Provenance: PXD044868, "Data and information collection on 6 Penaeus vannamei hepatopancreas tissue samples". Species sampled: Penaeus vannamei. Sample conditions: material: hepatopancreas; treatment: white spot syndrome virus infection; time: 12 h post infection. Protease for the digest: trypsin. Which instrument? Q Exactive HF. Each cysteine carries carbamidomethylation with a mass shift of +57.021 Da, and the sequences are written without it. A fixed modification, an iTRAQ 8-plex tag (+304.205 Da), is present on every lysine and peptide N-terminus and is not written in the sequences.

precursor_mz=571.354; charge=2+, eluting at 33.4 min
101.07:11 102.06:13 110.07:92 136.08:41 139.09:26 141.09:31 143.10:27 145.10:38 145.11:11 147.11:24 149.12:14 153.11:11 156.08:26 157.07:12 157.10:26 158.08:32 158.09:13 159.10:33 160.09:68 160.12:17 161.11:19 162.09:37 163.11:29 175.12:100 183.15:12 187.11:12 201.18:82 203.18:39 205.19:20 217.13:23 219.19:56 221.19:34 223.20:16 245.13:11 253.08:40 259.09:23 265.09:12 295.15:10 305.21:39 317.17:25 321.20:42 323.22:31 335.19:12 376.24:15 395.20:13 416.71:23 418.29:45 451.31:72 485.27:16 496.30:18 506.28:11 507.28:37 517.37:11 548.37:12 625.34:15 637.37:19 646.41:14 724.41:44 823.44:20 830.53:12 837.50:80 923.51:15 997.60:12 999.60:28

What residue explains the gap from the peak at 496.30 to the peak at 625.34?
The gap is 129.04, which matches glutamate (E), residue mass 129.04.

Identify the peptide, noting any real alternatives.
#1 LVELAHR, probability 98%

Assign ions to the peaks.
m/z 102.06: immonium E
m/z 110.07: immonium H
m/z 158.09: y1-NH3
m/z 175.12: y1
m/z 295.15: y2-NH3
m/z 418.29: b1
m/z 496.30: y4
m/z 517.37: b2
m/z 625.34: y5
m/z 646.41: b3
m/z 724.41: y6
m/z 830.53: b5

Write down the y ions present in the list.
y1, y4, y5 and y6.

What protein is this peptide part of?
DNA replication licensing factor MCM7 (MCM7, A0A3R7QWK7), residues 39 to 45.

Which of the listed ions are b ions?
b1, b2, b3 and b5.